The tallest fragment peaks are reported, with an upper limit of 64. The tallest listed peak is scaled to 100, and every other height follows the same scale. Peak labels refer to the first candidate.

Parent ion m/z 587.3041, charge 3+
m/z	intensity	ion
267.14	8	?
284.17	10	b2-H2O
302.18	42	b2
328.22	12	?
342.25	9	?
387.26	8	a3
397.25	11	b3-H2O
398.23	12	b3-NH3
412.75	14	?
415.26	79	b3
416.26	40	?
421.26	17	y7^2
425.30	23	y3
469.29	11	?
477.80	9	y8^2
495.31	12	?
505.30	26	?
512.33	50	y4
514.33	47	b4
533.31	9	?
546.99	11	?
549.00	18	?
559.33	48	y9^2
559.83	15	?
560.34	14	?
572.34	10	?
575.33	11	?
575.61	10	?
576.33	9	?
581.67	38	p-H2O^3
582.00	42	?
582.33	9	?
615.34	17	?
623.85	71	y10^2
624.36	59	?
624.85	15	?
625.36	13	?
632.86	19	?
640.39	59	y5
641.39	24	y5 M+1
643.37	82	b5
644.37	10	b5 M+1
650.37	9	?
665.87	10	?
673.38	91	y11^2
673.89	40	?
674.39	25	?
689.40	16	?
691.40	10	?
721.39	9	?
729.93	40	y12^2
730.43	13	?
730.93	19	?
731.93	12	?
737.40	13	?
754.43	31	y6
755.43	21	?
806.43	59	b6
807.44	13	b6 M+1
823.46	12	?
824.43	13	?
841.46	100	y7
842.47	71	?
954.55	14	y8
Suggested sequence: DK[Carboxymethyl]LVEYISNQSHLR, favoured
Measured neutral mass: 1758.890 Da

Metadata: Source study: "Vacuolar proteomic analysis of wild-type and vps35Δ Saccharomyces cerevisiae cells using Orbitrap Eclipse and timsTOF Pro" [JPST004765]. This one is from Saccharomyces cerevisiae. Recorded for this sample: strain: BY4741; material: isolated vacuoles; genotype: vps35 deletion; time: stationary phase. Peptides were generated by digestion with trypsin. MS2 resolution: low (0.5 m/z tolerance).